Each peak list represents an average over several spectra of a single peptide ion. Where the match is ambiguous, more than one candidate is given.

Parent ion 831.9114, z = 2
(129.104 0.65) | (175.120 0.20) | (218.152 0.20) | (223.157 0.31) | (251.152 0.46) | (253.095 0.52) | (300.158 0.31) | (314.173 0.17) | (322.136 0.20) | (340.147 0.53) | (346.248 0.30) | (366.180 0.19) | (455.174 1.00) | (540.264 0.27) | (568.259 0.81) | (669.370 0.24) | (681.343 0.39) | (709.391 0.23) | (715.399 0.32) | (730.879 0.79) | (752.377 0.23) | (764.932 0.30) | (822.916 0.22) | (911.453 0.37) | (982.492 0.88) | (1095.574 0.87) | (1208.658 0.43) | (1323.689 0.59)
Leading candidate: AMHDIIASDTFDKAK 99%
Calculated monoisotopic mass: 1661.8083 Da
Interpreted peaks: 129.104 y1-H2O, 218.152 y2, 253.095 int HD, 322.136 b3-H2O, 340.147 b3, 346.248 y3, 366.180 int HDI, 455.174 b4, 540.264 a5, 568.259 b5, 681.343 b6, 709.391 y6, 730.879 y13(2+), 752.377 b7, 822.916 precursor-H2O(2+), 911.453 y8, 982.492 y9, 1095.574 y10, 1208.658 y11, 1323.689 y12

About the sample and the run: The sample derives from Escherichia coli. Fragmentation type: HCD.